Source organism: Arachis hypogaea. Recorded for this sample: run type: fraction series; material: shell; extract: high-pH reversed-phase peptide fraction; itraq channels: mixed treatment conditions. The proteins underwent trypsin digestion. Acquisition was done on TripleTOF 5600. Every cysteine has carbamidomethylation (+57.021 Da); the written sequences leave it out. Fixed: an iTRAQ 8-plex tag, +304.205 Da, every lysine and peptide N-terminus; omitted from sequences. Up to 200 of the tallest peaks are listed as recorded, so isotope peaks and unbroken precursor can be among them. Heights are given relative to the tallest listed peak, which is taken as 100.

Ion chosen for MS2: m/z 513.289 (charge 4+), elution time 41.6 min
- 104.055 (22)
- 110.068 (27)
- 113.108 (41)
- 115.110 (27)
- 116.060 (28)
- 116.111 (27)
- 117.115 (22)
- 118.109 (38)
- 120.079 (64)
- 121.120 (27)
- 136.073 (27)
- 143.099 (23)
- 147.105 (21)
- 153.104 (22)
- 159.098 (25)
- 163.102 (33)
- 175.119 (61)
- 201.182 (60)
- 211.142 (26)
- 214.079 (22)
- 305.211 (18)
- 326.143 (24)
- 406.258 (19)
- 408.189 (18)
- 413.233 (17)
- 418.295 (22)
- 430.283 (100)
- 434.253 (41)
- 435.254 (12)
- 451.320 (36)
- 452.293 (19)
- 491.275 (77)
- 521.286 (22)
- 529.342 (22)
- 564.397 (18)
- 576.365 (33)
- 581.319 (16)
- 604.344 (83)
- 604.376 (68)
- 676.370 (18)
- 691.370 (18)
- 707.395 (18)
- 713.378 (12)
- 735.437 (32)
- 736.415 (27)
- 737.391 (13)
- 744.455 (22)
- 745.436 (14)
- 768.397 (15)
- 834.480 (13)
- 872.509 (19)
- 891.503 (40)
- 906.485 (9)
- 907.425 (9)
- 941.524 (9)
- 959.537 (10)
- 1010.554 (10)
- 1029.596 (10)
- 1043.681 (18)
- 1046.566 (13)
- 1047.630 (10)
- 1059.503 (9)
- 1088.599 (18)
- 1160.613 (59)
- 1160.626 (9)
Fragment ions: 175.119 y1 +R; 430.283 y4 +AAL; 529.342 y5 +V; 744.455 y7 +NT; 872.509 y9 +GA; 959.537 y10 +S; 1046.566 y11 +S; 434.253 b1 +E; 491.275 b2 +G; 604.376 b3 +L; 834.480 b5 +MV; 891.503 b6 +G; 941.524 y10-H2O; 1160.626 b9-H2O; 406.258 a1; 576.365 a3; 104.055 imm(M); 113.108 reporter ion; 115.110 reporter ion; 116.111 reporter ion; 117.115 reporter ion; 118.109 reporter ion; 121.120 reporter ion; 435.254 b1 M+1
Best match: EGLMVGISSGANTVAALR
Match probability: 99%
Modifications: only the fixed ones
Cleavages seen: 12 of 17
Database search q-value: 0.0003
Neutral mass: 2049.127 Da
Order not shown by the fragments: M4-V5, G10-A11, N12-T13, A15-L17